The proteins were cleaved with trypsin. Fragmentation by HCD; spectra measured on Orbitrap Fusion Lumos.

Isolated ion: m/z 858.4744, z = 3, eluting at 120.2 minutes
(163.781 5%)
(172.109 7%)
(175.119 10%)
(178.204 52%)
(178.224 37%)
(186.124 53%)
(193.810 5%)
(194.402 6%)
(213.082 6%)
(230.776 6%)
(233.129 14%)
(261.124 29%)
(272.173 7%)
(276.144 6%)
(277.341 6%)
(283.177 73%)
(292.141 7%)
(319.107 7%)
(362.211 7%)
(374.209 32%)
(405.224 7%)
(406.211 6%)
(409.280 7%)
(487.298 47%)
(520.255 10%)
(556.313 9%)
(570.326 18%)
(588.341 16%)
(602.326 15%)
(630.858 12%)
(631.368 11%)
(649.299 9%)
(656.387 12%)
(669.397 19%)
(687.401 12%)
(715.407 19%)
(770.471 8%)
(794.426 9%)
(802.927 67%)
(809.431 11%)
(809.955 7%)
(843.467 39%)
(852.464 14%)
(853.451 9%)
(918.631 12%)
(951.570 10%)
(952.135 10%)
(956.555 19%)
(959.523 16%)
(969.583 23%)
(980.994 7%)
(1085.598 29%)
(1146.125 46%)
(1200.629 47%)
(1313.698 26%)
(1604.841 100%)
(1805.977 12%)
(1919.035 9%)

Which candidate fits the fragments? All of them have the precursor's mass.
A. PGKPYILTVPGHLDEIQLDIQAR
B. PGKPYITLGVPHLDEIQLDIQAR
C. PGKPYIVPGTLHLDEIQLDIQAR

Option A: PGKPYILTVPGHLDEIQLDIQAR.

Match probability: 0.99
Fragment assignments:
175.119: y1
186.124: internal-GK
233.129: internal-PY-CO
261.124: internal-PY
283.177: b3
292.141: internal-PGH
374.209: y3
405.224: internal-PGHL
487.298: y4
520.255: internal-PGHLD
588.341: internal-PYILT
602.326: y5
630.858: b12++
649.299: internal-PGHLDE
656.387: b6
687.401: b13++
715.407: y6
802.927: y14++
809.431: b15++
843.467: y7
852.464: y15++
951.570: b9-H2O
956.555: y8
959.523: y17++
969.583: b9
1085.598: y9
1146.125: y20++
1200.629: y10
1313.698: y11
1604.841: y14